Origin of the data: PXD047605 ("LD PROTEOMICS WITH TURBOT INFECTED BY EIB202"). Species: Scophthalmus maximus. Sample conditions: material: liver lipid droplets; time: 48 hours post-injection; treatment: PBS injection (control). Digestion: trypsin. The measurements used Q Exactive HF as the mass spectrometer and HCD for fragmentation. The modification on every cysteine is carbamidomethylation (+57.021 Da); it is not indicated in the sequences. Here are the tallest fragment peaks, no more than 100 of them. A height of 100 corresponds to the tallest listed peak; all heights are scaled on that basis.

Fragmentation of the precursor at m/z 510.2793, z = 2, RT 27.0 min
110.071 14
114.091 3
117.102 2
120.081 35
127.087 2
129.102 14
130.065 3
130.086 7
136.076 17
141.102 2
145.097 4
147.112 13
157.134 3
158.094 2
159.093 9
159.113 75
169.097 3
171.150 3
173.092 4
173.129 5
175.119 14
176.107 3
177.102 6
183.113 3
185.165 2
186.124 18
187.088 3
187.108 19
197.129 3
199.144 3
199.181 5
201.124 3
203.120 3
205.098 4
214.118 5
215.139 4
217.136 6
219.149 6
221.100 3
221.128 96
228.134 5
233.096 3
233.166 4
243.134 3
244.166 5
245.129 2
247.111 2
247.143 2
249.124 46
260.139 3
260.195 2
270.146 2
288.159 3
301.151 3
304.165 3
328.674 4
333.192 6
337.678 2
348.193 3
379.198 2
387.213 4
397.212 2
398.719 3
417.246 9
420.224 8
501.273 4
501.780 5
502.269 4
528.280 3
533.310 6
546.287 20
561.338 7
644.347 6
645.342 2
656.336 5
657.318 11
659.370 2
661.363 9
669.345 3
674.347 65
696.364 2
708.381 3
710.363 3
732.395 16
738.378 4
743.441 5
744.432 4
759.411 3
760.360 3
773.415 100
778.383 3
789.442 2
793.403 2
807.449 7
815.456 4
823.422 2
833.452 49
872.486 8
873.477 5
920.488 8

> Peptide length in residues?
It contains 9 residues.

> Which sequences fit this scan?
SVTAQLSWK
Posterior probability: 0.99
Other possibilities: -

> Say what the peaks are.
ion	m/z
y1-H2O	129.102
y1-NH3	130.086
y1	147.112
W immonium	159.093
a2	159.113
b2-H2O	169.097
b2	187.108
b3-H2O	270.146
b3	288.159
internal TAQ	301.151
y2	333.192
y3	420.224
p-H2O^2	501.273
p-H2O^2 iso1	501.780
y4	533.310
y5-NH3	644.347
y5	661.363
y6	732.395
y7	833.452
Probable second peptide in the scan: TFVQELER/2 at m/z 511.27, with y1 175.119, b2 249.124, b3 348.193, y3 417.246, y4 546.287, y5 674.347, y6 773.415, y7 920.488